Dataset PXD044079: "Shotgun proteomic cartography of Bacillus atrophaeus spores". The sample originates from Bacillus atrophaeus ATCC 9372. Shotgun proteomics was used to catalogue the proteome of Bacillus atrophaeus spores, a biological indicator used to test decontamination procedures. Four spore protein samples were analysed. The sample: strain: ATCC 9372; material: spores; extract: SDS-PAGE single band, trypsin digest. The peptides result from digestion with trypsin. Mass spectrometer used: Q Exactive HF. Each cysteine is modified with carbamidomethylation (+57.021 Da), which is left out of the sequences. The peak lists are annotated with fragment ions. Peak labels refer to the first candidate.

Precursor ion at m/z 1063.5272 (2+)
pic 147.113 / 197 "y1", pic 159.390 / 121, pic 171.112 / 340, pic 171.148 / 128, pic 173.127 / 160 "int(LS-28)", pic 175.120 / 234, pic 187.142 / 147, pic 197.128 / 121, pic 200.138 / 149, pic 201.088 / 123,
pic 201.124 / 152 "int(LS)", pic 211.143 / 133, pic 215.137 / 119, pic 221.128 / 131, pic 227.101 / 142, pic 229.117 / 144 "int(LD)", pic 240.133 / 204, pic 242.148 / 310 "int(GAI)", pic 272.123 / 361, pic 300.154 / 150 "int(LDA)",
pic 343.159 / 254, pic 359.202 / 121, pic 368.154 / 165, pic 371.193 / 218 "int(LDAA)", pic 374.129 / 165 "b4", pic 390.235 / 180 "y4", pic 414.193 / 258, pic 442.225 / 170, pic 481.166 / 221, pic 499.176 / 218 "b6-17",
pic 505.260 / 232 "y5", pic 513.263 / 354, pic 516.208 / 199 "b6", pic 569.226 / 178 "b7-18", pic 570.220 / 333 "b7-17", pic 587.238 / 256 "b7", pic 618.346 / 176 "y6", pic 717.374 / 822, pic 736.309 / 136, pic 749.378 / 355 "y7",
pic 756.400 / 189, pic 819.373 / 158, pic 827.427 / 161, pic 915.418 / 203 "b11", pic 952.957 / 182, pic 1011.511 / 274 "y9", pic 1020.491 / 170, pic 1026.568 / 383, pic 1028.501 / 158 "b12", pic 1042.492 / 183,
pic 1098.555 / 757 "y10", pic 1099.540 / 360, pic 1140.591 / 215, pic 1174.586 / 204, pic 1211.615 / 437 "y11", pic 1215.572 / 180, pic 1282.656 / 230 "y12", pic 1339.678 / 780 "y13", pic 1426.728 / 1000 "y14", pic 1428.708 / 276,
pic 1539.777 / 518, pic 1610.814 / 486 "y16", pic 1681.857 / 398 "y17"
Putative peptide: DSNGAAALSGAISYVMLDAATK
Estimated confidence: 99%
Calculated mass: 2125.0361 Da; Error: +1.7 ppm; Backbone bonds with an ion: 15 of 21; Neutral mass: 2125.040 Da